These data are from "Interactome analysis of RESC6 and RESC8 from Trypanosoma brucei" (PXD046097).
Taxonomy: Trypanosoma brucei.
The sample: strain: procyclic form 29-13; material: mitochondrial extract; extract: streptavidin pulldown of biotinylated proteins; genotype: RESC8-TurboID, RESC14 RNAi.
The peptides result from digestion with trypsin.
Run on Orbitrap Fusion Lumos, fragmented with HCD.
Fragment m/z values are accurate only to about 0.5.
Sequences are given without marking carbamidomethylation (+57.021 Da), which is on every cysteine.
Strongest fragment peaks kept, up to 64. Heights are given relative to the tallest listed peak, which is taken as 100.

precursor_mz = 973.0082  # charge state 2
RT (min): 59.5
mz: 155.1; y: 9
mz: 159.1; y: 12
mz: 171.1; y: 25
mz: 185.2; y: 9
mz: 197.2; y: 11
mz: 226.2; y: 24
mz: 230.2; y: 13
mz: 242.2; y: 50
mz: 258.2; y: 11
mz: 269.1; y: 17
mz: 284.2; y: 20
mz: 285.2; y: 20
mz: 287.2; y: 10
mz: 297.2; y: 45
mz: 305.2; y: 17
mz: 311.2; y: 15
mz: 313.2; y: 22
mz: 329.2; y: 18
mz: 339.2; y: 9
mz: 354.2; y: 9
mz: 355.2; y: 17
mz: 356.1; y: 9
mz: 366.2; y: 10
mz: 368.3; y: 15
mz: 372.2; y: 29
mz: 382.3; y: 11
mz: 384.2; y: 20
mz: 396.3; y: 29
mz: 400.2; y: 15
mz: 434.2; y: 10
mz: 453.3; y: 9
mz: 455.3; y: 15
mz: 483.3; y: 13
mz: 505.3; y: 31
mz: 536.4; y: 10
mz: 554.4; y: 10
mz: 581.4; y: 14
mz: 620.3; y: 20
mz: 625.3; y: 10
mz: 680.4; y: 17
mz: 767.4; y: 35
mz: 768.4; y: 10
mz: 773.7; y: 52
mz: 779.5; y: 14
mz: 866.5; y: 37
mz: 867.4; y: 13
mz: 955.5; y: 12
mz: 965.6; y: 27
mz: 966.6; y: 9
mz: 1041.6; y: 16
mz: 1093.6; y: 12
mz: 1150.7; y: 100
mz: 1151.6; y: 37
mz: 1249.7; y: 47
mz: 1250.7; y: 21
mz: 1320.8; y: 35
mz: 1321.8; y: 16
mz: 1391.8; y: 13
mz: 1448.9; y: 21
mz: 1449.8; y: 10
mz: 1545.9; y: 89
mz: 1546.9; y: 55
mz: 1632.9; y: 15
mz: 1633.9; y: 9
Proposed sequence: GLAASPGAAVGQVVFDAESAK
Chance of being right: 0.99
Molecular formula: C85H137N23O29
Share of listed intensity explained: 67%
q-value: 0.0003
From protein: Pyruvate, phosphate dikinase (Tb11.02.4150, Q385E1)
Species: Trypanosoma brucei
Observed mass: 1944.002 Da
Order taken from the database: G1-L2, S19-K21
Peaks accounted for: y11 1150.7 | y16 1545.9 | y16 M+1 1546.9 | y16^2 773.7 | b3 242.2 | y12 1249.7 | y8 866.5 | y11 M+1 1151.6 | y13 1320.8 | y7 767.4 | y5 505.3 | a5 372.2 | y9 965.6 | b2 171.1 | b4 313.2 | y12 M+1 1250.7 | y15 1448.9 | y6 620.3 | y3 305.2 | y13 M+1 1321.8 | b5 400.2 | y17 1632.9 | y14 1391.8 | y8 M+1 867.4 | y10 1093.6 | b5-H2O 382.3 | b8 625.3 | y7 M+1 768.4 | y4 434.2 | y3-H2O 287.2 | y15 M+1 1449.8 | b7-H2O 536.4 | b7 554.4 | y9 M+1 966.6 | y17 M+1 1633.9